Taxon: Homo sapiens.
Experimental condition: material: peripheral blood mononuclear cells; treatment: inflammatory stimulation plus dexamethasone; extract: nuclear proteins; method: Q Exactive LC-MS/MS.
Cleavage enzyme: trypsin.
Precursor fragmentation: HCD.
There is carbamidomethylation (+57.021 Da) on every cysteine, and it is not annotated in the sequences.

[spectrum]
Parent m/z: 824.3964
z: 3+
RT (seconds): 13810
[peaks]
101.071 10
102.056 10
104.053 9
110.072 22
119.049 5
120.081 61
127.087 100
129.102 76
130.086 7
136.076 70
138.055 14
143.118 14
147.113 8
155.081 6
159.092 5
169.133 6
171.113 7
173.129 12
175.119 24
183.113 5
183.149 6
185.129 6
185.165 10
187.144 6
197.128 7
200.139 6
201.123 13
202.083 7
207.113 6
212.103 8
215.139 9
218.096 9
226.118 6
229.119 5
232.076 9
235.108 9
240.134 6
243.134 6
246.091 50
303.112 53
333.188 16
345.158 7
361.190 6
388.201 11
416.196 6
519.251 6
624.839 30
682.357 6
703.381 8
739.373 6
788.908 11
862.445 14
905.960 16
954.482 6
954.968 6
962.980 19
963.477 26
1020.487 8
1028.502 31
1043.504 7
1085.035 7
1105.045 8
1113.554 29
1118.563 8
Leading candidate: [Carbamyl]-AMGIMNSFVNDIFERIAGEASR (confidence 99%)
Formula: C105H167N31O34S2
Theoretical neutral mass: 2470.1733 Da
Matched intensity: 54%
Stretches of unproven order: A1-M2, I12-A17, G18-E19, A20-S21
Peak annotations:
102.06  immonium E
104.05  immonium M
120.08  immonium F
143.12  int(GI-CO)
171.11  int(GI)
175.12  y1+
185.13  int(IA)
201.12  int(DI-CO)
202.08  int(NS)
207.11  int(SF-CO)
218.10  a2+
229.12  int(DI)
235.11  int(SF)
246.09  b2+
303.11  b3+
333.19  y3+
361.19  int(FVN)
388.20  a4+
416.20  b4+
519.25  y5+
624.84  y11++
682.36  y12++
739.37  y13++
788.91  y14++
862.45  y15++
905.96  y16++
962.98  y17++
963.48  y17++ isotope
1028.50  y18++
1085.04  y19++
1105.05  y20-NH3++
1113.55  y20++
1118.56  y10-NH3+